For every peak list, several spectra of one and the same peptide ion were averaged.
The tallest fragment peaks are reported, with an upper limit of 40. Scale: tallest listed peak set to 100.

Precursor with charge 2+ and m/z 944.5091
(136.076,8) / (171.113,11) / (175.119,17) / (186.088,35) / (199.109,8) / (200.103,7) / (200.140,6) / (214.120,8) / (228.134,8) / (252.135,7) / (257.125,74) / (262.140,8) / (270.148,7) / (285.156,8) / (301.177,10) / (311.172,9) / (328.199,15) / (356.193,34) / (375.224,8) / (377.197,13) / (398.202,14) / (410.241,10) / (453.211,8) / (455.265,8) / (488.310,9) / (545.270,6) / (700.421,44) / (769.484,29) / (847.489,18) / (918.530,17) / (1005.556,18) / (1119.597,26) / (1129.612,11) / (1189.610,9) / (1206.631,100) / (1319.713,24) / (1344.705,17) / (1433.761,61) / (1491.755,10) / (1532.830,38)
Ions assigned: [(175.12, "y1+ +R"), (377.20, "y3+ +MA"), (700.42, "y6+ +PIL"), (847.49, "y7+ +F"), (918.53, "y8+ +A"), (1005.56, "y9+ +S"), (1119.60, "y10+ +N"), (1206.63, "y11+ +S"), (1319.71, "y12+ +I"), (1433.76, "y13+ +N"), (1532.83, "y14+ +V"), (186.09, "b2+ +GQ"), (257.13, "b3+ +A"), (356.19, "b4+ +V"), (455.27, "b5+ +V"), (1189.61, "y11-NH3+"), (328.20, "a4+"), (171.11, "internal-AV"), (200.10, "internal-QA"), (200.14, "internal-NI-CO"), (214.12, "internal-VN"), (228.13, "internal-NI")]
Suggested sequence: GQAVVNISNSAFPILMAR
Probability correct: 0.99
Other candidates: none found
Modified residues: none
Chemical formula: C83H138N24O24S
Order taken from the database: G1-Q2, P13-L15, M16-A17

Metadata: The origin of the sample is Escherichia coli. Fragmentation was done with HCD.